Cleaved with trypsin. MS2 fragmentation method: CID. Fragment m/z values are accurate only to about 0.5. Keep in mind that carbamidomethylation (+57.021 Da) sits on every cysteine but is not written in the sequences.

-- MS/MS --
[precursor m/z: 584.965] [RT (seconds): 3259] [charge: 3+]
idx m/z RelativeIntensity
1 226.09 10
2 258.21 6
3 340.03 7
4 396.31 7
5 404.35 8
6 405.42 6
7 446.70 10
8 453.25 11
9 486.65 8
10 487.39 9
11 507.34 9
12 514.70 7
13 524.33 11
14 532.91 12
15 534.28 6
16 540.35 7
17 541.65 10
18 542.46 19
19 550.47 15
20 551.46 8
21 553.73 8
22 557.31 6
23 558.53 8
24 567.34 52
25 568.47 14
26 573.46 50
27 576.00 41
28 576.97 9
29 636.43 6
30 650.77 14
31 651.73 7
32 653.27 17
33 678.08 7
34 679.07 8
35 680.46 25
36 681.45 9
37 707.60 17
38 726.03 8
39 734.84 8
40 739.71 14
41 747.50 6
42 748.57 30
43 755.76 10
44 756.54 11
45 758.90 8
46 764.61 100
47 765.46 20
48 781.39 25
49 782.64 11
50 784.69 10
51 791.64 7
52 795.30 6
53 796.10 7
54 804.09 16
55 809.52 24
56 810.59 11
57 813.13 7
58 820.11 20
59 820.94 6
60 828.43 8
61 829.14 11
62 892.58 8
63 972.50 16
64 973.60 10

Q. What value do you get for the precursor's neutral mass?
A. In daltons, 1751.873, from (m/z − 1.00728) × 3.

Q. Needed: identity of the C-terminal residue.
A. K = lysine.

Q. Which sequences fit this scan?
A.
#1 PQNLAEQYEIYKEK (confidence 99%)

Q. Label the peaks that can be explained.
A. b2 226.09 | y2-H2O 258.21 | b3 340.03 | y3 404.35 | b4 453.25 | y7²⁺ 486.65 | b5 524.33 | y4 567.34 | y4 13C 568.47 | y10²⁺ 650.77 | b6 653.27 | y5 680.46 | y5 13C 681.45 | y11²⁺ 707.60 | b12²⁺ 739.71 | y12²⁺ 764.61 | b7 781.39 | b13²⁺ 804.09 | y6 809.52 | y6 13C 810.59 | y13²⁺ 828.43 | y7 972.50 | y7 13C 973.60

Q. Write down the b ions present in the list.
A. b2, b3, b4, b5, b6, b7, b12 and b13.

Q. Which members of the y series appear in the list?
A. y3, y4, y5, y6, y7, y10, y11, y12 and y13.

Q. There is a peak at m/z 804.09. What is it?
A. Ion: b13²⁺. m/z: 804.09. Corresponds to the first 13 residues (PQNLAEQYEIYKE), charge 2+.

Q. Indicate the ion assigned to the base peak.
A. The peak at m/z 764.61 is y12²⁺: the last 12 residues (NLAEQYEIYKEK), charge 2+.